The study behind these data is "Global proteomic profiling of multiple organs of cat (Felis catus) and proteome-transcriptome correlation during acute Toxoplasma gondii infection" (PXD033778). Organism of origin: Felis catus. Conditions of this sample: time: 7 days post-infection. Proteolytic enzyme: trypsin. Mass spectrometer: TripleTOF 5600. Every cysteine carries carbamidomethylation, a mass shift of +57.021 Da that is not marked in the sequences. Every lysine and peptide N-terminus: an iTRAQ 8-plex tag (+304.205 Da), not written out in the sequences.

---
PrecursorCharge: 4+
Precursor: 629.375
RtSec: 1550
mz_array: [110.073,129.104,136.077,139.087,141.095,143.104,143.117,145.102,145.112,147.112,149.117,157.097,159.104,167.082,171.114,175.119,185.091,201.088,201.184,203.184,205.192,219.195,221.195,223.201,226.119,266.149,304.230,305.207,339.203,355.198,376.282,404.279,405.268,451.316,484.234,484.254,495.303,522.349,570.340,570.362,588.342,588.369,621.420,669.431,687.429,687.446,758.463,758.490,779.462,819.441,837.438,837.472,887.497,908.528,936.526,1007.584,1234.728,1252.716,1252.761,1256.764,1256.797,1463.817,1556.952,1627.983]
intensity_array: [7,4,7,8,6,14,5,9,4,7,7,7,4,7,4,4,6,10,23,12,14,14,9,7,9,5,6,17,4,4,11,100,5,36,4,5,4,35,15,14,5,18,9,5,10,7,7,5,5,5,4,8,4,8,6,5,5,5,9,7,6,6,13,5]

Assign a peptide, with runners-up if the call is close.
VPSVAEAPQLRPSGTVVAK
Certainty: 0.99

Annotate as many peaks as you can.
mz,ion
157.10,internal PS-CO
167.08,internal PS-H2O
185.09,internal PS
226.12,internal PQ
339.20,internal PQL
355.20,internal PSVA
376.28,a1
404.28,b1
451.32,y1
484.23,internal PSVAE
495.30,internal PQLR
522.35,y2
570.36,b3-H2O
588.37,b3
621.42,y3
669.43,b4-H2O
687.43,b4
758.46,b5
887.50,b6
1007.58,y17 2+
1556.95,y12
1627.98,y13

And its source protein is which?
KN motif and ankyrin repeat domain-containing protein 2 (KANK2, A0ABI7YVR2), residues 538 to 556.

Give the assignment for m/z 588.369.
The ion b3 gives the peak at m/z 588.369; it corresponds to the first 3 residues (VPS), charge 1+.